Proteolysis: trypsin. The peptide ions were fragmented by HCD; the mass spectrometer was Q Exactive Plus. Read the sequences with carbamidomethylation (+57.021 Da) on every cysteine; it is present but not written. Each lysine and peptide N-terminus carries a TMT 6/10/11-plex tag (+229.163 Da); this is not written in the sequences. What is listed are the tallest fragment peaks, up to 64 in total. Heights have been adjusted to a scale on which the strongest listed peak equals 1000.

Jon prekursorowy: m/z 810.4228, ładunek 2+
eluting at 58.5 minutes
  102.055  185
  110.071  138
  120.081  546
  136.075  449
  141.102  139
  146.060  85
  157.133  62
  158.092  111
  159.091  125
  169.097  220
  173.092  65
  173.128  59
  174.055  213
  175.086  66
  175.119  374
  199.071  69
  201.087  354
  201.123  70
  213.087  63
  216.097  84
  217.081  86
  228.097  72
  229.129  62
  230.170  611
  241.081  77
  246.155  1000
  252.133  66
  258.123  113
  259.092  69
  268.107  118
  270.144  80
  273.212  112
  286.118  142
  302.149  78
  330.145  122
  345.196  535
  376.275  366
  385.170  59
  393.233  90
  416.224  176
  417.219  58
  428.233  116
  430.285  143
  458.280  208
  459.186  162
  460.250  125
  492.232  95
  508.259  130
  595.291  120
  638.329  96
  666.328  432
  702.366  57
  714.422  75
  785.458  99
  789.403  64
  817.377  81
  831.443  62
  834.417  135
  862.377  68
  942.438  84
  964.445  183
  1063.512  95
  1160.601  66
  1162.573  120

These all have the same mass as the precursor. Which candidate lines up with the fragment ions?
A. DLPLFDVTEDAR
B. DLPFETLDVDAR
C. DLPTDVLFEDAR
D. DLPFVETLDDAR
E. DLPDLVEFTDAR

B
Matched b and y ions per candidate: 6 for A, 10 for B, 6 for C, 6 for D and 6 for E.

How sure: 99%
Explained peaks: 175.119: y1+ | 246.155: y2+ | 460.250: y4+ | 789.403: y7+ | 1162.573: y10+ | 638.329: y11++ | 345.196: b1+ | 458.280: b2+ | 831.443: b5+ | 1160.601: b8+ | 158.092: y1-NH3+ | 229.129: y2-NH3+ | 430.285: a2+ | 102.055: immonium E | 120.081: immonium F | 230.170: whole tag